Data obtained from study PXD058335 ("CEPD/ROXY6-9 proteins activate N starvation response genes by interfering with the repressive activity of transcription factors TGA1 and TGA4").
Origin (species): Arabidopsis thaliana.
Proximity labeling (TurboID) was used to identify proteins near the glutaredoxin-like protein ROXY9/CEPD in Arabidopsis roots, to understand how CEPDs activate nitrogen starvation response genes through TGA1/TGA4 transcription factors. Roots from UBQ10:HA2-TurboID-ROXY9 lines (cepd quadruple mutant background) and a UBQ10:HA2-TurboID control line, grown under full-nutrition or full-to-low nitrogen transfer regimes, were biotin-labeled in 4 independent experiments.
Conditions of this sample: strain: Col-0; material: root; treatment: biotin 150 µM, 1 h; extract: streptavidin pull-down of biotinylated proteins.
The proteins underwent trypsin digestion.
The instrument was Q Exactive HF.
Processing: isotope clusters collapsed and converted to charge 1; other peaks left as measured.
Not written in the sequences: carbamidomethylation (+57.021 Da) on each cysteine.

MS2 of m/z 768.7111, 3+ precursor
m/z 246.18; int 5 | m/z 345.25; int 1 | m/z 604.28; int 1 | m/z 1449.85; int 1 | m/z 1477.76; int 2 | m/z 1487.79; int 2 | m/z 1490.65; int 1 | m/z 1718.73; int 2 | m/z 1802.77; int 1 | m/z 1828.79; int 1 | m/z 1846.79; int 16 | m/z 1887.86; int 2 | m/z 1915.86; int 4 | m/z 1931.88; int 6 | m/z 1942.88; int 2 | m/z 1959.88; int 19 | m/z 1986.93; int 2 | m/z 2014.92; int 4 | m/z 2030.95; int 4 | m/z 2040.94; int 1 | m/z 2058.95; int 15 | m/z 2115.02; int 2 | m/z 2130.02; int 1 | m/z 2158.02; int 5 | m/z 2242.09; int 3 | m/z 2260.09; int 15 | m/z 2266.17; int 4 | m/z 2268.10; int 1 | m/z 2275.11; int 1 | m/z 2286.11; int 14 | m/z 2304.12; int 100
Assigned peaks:
mz,ion
246.18,y2+
345.25,y3+
1449.85,y15+
1490.65,b15+
1718.73,b17+
1846.79,b19+
1959.88,b20+
2058.95,b21+
2158.02,b22+
1828.79,b19-H2O+
2040.94,b21-H2O+
1931.88,a20+
2030.95,a21+
2130.02,a22+
2304.12,precursor+
Peptide: TSSETSSHPPGTIVAPMAGLVVK, carrying a calcium ion in place of two protons (+37.947 Da) at an undetermined site
Confidence in the match: 0.40
Other contenders: none of these (confidence 0.60)
Measured neutral mass: 2303.111 Da